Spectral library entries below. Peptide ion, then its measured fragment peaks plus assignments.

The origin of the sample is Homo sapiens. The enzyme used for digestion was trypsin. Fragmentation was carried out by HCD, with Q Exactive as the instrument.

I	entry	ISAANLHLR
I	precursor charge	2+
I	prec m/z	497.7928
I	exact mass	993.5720
# m/z,Int. (%),annotation
86.097,100.0,immonium L/I
120.081,56.6,
70.066,29.3,
72.081,26.8,
110.072,26.4,immonium H
84.081,20.8,
175.119,19.4,y(1)
129.102,17.6,
136.075,15.8,
130.087,12.3,
288.203,11.1,y(2)
84.045,10.5,
794.457,9.8,y(7)
173.129,9.4,a(2)
723.428,8.3,y(6)
147.113,8.1,
183.113,4.8,b(2)-H2O
881.481,4.7,y(8)
139.051,4.6,
102.056,4.4,
159.077,4.1,int SA
425.260,3.9,y(3)
111.055,3.7,
201.123,3.6,b(2)
69.071,3.6,
652.385,3.5,y(5)
101.071,3.4,
444.257,3.2,
83.061,3.1,
119.050,2.9,
977.225,2.9,
253.094,2.8,
110.538,2.7,
115.087,2.7,
185.164,2.7,
87.056,2.6,immonium N
254.149,2.6,b(3)-H2O
131.081,2.6,int SA-CO
110.545,2.4,
152.606,2.3,
$$$$
ID confidence: 0.99